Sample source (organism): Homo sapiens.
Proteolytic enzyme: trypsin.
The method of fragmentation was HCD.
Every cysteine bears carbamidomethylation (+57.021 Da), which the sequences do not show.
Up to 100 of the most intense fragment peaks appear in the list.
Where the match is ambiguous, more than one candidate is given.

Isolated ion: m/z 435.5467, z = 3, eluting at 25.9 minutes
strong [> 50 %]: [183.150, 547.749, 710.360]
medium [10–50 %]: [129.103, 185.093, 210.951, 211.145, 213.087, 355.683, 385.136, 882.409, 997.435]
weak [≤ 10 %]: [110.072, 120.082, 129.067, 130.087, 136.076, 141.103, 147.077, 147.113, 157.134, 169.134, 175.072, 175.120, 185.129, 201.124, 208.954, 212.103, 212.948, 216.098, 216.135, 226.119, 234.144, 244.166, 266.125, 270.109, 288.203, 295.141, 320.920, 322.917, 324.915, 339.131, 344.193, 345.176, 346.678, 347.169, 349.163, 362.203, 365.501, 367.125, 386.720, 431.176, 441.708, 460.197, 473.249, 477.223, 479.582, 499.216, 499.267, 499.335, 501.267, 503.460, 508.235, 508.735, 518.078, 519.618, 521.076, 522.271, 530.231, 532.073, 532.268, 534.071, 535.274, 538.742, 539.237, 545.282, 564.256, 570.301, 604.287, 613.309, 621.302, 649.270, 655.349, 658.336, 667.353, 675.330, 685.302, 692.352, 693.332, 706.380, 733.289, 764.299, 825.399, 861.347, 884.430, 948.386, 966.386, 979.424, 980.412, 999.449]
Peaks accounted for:
147.11,y1+
234.14,y2+
362.20,y3+
499.27,y4+
613.31,y5+
710.36,y6+
355.68,y6++
882.41,y8+
441.71,y8++
997.44,y9+
499.22,y9++
547.75,y10++
365.50,y10+++
604.29,y11++
211.15,b2+
129.10,y1-H2O+
130.09,y1-NH3+
216.14,y2-H2O+
344.19,y3-H2O+
345.18,y3-NH3+
692.35,y6-H2O+
693.33,y6-NH3+
346.68,y6-H2O++
347.17,y6-NH3++
979.42,y9-H2O+
980.41,y9-NH3+
538.74,y10-H2O++
539.24,y10-NH3++
183.15,a2+
185.09,int. PD-CO
212.10,int. PN
213.09,int. PD
216.10,int. QS
266.13,int. HQ
270.11,int. PDG
349.16,int. PNH
385.14,int. PDGD
477.22,int. PNHQ
564.26,int. PNHQS
110.07,H immonium
Top hit: PIPDGDPNHQSK
Estimated probability: 0.99
Elemental formula: C55H85N17O20 | Calculated mass: 1303.6157 Da | Mass error: +2.0 ppm | Explained intensity: 73% | Bonds covered: 10 of 11 | Source protein: Interleukin-17 receptor A (IL17RA, Q96F46) | Position in protein: 167-178 | Neutral mass: 1303.618 Da | Residues whose order the peaks leave open: G5-D6